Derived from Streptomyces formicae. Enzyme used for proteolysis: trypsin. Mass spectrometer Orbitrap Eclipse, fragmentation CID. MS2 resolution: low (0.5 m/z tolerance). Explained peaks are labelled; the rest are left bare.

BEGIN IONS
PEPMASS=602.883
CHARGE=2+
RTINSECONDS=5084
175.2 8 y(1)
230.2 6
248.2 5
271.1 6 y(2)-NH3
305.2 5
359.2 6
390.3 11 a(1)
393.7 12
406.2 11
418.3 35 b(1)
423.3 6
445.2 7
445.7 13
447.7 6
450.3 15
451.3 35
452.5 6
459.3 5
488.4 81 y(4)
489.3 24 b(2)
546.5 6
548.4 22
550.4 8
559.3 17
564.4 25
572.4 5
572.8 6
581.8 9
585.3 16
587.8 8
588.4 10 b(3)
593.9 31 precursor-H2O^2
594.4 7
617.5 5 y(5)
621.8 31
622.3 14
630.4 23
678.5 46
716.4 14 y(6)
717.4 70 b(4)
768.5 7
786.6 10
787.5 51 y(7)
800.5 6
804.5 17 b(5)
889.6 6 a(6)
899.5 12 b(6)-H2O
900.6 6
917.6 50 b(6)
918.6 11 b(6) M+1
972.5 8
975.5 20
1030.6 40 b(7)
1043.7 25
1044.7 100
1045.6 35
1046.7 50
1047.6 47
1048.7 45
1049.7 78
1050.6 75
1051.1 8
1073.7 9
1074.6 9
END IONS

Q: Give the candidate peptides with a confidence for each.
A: [TMTpro]-LAVESLLR (99%)

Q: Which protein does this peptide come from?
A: Transcriptional regulator (KY5_7373c, A0A291QL18), residues 301 to 308.